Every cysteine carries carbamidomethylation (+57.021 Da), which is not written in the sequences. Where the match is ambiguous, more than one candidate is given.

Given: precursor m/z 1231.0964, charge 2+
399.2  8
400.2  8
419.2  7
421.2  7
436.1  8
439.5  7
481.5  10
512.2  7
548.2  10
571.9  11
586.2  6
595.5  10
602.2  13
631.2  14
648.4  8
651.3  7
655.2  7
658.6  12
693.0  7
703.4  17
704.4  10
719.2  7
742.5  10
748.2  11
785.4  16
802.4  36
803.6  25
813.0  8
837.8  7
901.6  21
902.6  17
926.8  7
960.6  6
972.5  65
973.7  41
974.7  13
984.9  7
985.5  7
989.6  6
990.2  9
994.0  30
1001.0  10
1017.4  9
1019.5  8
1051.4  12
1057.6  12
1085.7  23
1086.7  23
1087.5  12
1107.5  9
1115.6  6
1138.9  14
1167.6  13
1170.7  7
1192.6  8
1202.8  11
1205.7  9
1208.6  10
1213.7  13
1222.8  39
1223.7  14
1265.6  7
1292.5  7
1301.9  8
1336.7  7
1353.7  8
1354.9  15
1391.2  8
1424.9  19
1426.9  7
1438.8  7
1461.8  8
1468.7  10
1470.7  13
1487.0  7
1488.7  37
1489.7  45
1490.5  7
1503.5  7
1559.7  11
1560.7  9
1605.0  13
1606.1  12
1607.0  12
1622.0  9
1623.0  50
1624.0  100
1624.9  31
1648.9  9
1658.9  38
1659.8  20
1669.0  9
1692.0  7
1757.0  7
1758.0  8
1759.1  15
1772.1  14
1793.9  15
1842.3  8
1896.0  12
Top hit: GQSSN(deam)DTFPTAMHIAVVTAINER selected as M+1
Conf.: 0.80
Other candidates: GQ(deam)SSNDTFPTAMHIAVVTAINER selected as M+1, 0.05
Species: Cutibacterium granulosum
Annotated peaks, assuming the first:
y3-H2O 400.2
y6 703.4
y6 M+1 704.4
y7 802.4
y8 901.6
y9 972.5
y9 M+1 973.7
b10-NH3 1019.5
y10 1085.7
b11 1107.5
y11-NH3 1205.7
y11 1222.8
y11 M+1 1223.7
y12-NH3 1336.7
y12 1353.7
y13 1424.9
b14-H2O 1470.7
b14 1488.7
b15 1559.7
b15 M+1 1560.7
y15 1623.0
b16 1658.9
b16 M+1 1659.8

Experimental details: Sample: Cutibacterium granulosum DSM 20700. Digestion of the proteins employed trypsin. Instrument: Orbitrap Fusion Lumos, CID. Fragment m/z values are accurate only to about 0.5.